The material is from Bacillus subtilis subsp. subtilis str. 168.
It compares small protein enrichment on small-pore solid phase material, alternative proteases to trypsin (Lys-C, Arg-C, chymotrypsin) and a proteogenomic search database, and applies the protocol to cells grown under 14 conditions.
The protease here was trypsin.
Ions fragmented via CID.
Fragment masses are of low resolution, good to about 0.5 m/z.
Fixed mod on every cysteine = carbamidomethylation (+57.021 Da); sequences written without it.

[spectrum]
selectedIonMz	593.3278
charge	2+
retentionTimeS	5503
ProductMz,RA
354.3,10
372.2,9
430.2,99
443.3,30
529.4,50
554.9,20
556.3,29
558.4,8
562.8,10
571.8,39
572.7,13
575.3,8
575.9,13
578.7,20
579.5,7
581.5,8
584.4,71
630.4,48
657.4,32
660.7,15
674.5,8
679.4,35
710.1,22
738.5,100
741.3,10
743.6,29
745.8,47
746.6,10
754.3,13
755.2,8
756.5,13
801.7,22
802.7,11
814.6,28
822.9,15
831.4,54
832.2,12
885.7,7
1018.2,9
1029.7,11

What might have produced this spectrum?
[+43.0058]-IGSAALTVPEGK
Confidence in the match: 0.85

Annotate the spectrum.
354.3 b(4)-H2O
372.2 b(4)
430.2 y(4)
443.3 b(5)
529.4 y(5)
556.3 b(6)
584.4 p-H2O++
630.4 y(6)
657.4 b(7)
738.5 b(8)-H2O
743.6 y(7)
756.5 b(8)
814.6 y(8)
885.7 y(9)
1029.7 y(11)

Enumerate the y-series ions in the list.
y4, y5, y6, y7, y8, y9 and y11.